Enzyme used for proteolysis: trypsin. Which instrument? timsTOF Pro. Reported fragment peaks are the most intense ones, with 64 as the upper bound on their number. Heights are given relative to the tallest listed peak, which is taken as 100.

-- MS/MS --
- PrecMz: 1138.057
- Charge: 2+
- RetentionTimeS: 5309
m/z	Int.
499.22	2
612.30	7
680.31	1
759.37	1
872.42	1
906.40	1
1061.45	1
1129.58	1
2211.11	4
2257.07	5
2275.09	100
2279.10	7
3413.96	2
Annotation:
y8	872.42
b5	499.22
b6 +I	612.30
b7 +F	759.37
b8 +M(+15.99)	906.40
precursor	2275.09
Best candidate: TPDANIFM(+15.99)SPISISTAFAM(+15.99)TK [probable, 90%]
Modified residues: oxidation on M8 and oxidation on M19; Monoisotopic mass: 2274.0912 Da; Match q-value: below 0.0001; Protein match: Antithrombin-III (serpinc1, A0A8D0D527); Measured neutral mass: 2274.099 Da; Order taken from the database: T1-N5, S9-I13, S14-K21